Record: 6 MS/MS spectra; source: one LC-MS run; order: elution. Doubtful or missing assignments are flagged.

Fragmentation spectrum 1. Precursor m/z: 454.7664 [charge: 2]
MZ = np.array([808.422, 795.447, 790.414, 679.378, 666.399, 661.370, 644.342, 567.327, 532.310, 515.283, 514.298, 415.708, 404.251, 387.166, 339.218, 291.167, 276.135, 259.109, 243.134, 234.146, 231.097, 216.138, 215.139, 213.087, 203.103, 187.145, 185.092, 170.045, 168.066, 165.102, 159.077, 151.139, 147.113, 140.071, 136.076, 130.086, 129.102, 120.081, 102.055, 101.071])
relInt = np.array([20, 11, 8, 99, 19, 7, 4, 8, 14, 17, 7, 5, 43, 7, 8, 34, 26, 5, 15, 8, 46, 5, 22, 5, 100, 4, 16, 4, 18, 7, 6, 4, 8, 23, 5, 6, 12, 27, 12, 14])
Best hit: LEVLDSTK(+4.03)
How sure: leaning, 80%
Explained peaks: 215.139 a2, 666.399 y6, 243.134 b2, 102.055 imm. E, 795.447 y7, 567.327 y5, 339.218 y3, 151.139 y1

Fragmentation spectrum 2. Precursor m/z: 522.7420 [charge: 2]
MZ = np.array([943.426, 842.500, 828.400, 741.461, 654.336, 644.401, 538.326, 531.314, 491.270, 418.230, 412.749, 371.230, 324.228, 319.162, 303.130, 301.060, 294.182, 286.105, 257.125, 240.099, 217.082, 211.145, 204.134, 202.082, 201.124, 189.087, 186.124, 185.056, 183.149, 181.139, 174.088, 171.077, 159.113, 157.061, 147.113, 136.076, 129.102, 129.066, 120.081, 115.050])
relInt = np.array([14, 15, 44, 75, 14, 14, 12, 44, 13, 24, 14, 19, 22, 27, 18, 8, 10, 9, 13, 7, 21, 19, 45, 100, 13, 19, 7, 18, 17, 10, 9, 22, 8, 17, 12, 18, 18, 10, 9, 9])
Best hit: TDSSYFYR(+6.02)
How sure: confident, 99%
Calculated mass: 1043.4656 Da
Precursor error: +3.7 ppm
Intensity explained: 21%
From protein: Protein PRR14L (PRR14L, Q5THK1)
Protein positions: 377-384
Taxon: Homo sapiens
Explained peaks: 828.400 y6, 217.082 b2, 189.087 a2, 136.076 imm. Y, 654.336 y4, 943.426 y7, 491.270 y3, 181.139 y1, 286.105 b3-H2O, 120.081 imm. F

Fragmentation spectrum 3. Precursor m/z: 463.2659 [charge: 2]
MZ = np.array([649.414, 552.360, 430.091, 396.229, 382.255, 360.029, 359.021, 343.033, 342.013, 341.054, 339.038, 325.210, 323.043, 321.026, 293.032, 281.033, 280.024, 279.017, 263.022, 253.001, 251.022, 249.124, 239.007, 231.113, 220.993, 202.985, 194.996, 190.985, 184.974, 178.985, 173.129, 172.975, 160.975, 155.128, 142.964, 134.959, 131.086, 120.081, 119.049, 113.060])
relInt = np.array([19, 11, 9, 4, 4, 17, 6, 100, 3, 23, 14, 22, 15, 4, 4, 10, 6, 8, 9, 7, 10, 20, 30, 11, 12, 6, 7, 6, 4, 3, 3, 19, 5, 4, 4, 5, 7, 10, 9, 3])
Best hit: EFPGLAGVK(+8.01)
How sure: confident, 99%
Calculated mass: 924.5160 Da
Precursor error: +1.3 ppm
Intensity explained: 19%
From protein: Thioredoxin domain-containing protein 5 (TXNDC5, Q8NBS9)
Protein positions: 367-375
Taxon: Homo sapiens
Explained peaks: 325.210 y7++, 249.124 a2, 649.414 y7, 552.360 y6, 120.081 imm. F, 382.255 y4, 155.128 y1

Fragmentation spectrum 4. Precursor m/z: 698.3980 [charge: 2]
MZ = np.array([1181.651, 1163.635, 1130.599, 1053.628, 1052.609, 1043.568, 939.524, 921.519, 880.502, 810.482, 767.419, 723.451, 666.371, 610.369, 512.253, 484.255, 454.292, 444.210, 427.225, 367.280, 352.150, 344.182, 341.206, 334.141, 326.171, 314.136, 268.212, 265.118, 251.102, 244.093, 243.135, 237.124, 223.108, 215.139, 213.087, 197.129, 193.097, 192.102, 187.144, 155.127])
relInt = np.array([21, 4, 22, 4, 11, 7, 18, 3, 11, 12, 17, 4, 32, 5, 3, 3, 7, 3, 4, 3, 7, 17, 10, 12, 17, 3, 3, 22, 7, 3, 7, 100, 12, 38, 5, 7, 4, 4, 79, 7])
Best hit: TIEIESLNEVLK(+8.01)
How sure: confident, 99%
Calculated mass: 1394.7748 Da
Precursor error: +4.8 ppm
Intensity explained: 47%
From protein: Golgin subfamily A member 4 (GOLGA4, Q13439)
Protein positions: 1538-1549
Taxon: Homo sapiens
Explained peaks: 187.144 a2, 215.139 b2, 1181.651 y10, 939.524 y8, 344.182 b3, 326.171 b3-H2O, 810.482 y7, 1052.609 y9, 155.127 y1, 243.135 internal-IE, 197.129 b2-H2O, 610.369 y5, 723.451 y6, 1163.635 y10-H2O, 444.210 internal-ESLN, 921.519 y8-H2O, 244.093 internal-NE, 268.212 y2, 367.280 y3

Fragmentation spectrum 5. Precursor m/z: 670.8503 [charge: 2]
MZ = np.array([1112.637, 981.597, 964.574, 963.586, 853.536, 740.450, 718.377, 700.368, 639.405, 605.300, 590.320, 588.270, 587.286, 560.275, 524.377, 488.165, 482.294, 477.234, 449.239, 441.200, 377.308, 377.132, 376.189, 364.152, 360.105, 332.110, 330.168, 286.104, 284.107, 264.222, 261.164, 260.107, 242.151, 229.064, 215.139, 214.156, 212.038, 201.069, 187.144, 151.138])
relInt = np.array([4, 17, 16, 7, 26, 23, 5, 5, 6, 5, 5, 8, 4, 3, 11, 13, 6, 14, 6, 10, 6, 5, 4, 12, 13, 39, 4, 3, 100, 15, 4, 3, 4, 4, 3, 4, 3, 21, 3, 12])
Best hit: C[+125.0477]MQLTDFILK[+4.0251]
How sure: fairly confident, 90%
From protein: Large ribosomal subunit protein eL14 (RPL14, P50914)
Protein positions: 54-63
Taxon: Homo sapiens
Explained peaks: 332.110 a2, 853.536 y7, 740.450 y6, 201.069 a1, 981.597 y8, 964.574 y8-NH3, 264.222 y2, 477.234 internal-LTDF, 488.165 b3, 360.105 b2, 364.152 internal-TDF, 151.138 y1, 524.377 y4, 963.586 y8-H2O, 377.308 y3, 482.294 y8-H2O++, 639.405 y5, 214.156 internal-QL-CO, 330.168 internal-LTD, 242.151 internal-QL, 1112.637 y9, 376.189 internal-DFI, 187.144 internal-LT-CO, 215.139 internal-LT, 260.107 internal-MQ

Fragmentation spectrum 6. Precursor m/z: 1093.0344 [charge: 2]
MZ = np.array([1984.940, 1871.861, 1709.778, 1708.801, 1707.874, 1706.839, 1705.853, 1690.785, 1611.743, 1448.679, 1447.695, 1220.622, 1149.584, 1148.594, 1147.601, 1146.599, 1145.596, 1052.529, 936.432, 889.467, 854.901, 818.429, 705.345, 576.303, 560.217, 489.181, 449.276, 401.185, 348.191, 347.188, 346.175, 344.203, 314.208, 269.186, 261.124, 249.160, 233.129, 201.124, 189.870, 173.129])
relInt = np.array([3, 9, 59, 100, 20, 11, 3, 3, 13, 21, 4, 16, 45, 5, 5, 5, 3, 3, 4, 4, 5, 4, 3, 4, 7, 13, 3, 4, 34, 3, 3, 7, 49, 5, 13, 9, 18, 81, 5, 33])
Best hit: TVLYPYC[+125.0477]APYALELDYR[+10.0083]
How sure: fairly confident, 90%
From protein: 2',5'-phosphodiesterase 12 (PDE12, Q6L8Q7)
Protein positions: 315-331
Taxon: Homo sapiens
Explained peaks: 1708.801 y13, 201.124 b2, 314.208 b3, 1149.584 y9, 348.191 y2, 173.129 a2, 1448.679 y11, 233.129 internal-YP-CO, 1220.622 y10, 489.181 internal-PYC[+125.0477], 1611.743 y12, 261.124 internal-YP, 1871.861 y14, 560.217 internal-PYC[+125.0477]A, 854.901 y13++, 936.432 y14++, 889.467 y7, 576.303 y4, 818.429 y6, 705.345 y5, 1052.529 y8, 1984.940 y15, 1690.785 y13-H2O

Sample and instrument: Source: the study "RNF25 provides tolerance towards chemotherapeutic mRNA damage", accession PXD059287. This one is from Homo sapiens. The peptides result from digestion with trypsin. Mass spectrometer: Q Exactive Plus. Fragmentation method: HCD.